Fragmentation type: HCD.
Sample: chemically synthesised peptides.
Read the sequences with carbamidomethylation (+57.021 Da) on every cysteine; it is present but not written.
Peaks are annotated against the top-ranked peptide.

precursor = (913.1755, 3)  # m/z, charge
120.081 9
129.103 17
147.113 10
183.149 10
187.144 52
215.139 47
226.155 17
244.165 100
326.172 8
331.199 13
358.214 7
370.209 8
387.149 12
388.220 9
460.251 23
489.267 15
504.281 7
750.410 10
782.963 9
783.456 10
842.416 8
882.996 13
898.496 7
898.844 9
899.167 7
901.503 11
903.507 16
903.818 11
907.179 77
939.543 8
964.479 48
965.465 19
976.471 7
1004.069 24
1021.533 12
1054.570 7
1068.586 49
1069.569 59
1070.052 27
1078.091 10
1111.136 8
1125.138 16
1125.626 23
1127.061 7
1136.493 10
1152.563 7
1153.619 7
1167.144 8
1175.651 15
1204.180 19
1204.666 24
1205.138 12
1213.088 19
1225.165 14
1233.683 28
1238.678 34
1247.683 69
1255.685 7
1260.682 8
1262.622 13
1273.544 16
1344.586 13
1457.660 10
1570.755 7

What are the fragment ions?
* 147.113 = y1 +K
* 244.165 = y2 +P
* 331.199 = y3 +S
* 388.220 = y4 +G
* 489.267 = y5 +T
* 750.410 = y14++
* 1021.533 = y20++
* 1078.091 = y21++ +L
* 1255.685 = y24++ +ELL
* 782.963 = b15++
* 882.996 = b17++ +AE
* 939.543 = b18++ +L
* 1004.069 = b19++ +E
* 1068.586 = b20++ +E
* 1125.138 = b21++ +I
* 1175.651 = b22++ +T
* 1204.180 = b23++ +G
* 1247.683 = b24++ +S
* 129.103 = y1-H2O
* 226.155 = y2-H2O
* 370.209 = y4-H2O
* 842.416 = y8-H2O
* 1069.569 = y21-NH3++
* 1125.626 = y22-H2O++
* 1167.144 = b22-NH3++
* 1238.678 = b24-H2O++
* 907.179 = prec-H2O+++
* 187.144 = IT-CO internal
* 215.139 = IT internal

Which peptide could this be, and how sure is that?
  ARELLLLGVGSEAVRAELEEITGSPK, probability 0.99

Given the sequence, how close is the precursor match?
We calculate m/z 913.1747, so the error is +0.9 ppm.

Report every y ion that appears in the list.
y1, y2, y3, y4, y5, y14, y20, y21 and y24.

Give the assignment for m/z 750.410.
Identity of m/z 750.410: y14++ - the last 14 residues (AVRAELEEITGSPK), charge 2+.

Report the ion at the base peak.
The peak at m/z 244.165 is assigned to y2, which represents the last 2 residues (PK), charge 1+.